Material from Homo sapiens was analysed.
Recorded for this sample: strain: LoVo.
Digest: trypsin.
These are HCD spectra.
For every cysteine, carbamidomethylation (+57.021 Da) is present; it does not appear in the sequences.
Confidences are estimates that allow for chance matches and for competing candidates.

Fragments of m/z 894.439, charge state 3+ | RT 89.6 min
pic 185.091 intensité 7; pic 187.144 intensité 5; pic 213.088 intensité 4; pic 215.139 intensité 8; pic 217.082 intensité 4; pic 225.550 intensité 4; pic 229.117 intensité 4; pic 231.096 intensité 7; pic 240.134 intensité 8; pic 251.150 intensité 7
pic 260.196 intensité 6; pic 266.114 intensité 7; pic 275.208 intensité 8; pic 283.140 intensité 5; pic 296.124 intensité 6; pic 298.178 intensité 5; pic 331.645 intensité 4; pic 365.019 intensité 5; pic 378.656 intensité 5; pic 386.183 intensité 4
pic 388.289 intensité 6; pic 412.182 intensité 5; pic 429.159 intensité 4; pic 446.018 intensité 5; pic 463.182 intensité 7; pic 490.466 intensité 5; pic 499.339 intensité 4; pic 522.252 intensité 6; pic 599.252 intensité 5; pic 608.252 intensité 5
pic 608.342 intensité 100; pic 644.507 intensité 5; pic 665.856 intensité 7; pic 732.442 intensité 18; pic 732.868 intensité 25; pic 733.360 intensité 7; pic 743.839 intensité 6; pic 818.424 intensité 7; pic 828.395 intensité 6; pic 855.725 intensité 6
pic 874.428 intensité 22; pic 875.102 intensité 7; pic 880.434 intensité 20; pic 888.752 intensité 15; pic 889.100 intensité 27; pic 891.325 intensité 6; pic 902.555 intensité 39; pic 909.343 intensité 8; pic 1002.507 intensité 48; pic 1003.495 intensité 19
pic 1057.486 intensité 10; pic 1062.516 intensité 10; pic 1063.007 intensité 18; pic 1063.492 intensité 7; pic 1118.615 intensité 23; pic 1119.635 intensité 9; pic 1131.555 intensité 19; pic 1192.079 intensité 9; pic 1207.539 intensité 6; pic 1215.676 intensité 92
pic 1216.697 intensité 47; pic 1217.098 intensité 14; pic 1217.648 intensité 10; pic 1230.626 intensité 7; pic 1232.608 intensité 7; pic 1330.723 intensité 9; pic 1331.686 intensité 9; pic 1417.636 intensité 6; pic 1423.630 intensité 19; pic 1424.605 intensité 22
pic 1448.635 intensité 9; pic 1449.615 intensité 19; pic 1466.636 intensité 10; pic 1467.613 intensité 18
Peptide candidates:
* [+43.0058]-EKEKPSYDTETDPSEGLMNVLKK | probable
PTMs: carbamylation on the N-terminus; Chemical formula: C114H185N29O43S; Share of listed intensity explained: 44%; Protein match: Calcyclin-binding protein (CACYBP, Q9HB71); Protein positions: 175-197
Explained peaks: 185.091: int. PS; 213.088: int. DP; 217.082: int. DT; 231.096: int. TE; 275.208: y2; 283.140: b2-H2O; 388.289: y3; 412.182: b3-H2O; 429.159: int. DPSE; 463.182: int. PSYD; 608.342: y11^2; 665.856: y12^2; 732.442: y6; 880.434: y16-NH3^2; 888.752: prec-NH3^3; 902.555: y8; 1062.516: y19^2; 1118.615: y10; 1215.676: y11; 1330.723: y12; 1448.635: b12-H2O; 1449.615: b12-NH3; 1466.636: b12